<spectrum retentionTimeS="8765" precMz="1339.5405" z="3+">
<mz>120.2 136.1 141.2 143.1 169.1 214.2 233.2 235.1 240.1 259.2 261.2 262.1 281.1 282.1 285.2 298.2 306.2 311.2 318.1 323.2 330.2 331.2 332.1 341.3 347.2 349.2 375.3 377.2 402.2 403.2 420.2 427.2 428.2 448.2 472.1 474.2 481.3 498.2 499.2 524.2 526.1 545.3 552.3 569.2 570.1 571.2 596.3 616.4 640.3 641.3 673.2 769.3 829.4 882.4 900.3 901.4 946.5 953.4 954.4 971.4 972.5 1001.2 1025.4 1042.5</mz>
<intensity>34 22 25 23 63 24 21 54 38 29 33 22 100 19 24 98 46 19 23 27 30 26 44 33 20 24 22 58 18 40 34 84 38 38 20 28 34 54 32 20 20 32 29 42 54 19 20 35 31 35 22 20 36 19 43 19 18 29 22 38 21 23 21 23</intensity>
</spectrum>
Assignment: YAAAAPAATSAASGDAAPAEEAAAEEEEES(+79.97)DDDM(+15.99)GFGLFD
Match confidence: very weak, 35%
Lower-ranked matches: YAAAAPAATSAAS(+79.97)GDAAPAEEAAAEEEEESDDDM(+15.99)GFGLFD [very weak, 15%]; YAAAAPAATS(+79.97)AASGDAAPAEEAAAEEEEESDDDM(+15.99)GFGLFD [very weak, 5%]; other [weak, 45%]
Marked peaks for the leading candidate: 281.1 y2 +FD, 235.1 b2 +YA, 306.2 b3 +A, 377.2 b4 +A, 448.2 b5 +A, 545.3 b6 +P, 616.4 b7 +A, 946.5 b11, 349.2 a4, 120.2 F immonium, 136.1 Y immonium

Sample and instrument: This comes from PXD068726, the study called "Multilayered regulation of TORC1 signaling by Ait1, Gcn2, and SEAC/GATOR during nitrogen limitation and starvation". The sample analysed here came from Saccharomyces cerevisiae. Proteins reduced/alkylated (TCEP, iodoacetamide), digested with LysC then trypsin, C18 desalted, phosphopeptides enriched with Ti(IV)-IMAC (flow-through kept for total protein); label-free LC-MS/MS on Orbitrap Fusion Lumos. The protease used was trypsin. Measurements were performed with Orbitrap Fusion Lumos as the instrument. Fragment m/z values are accurate only to about 0.5.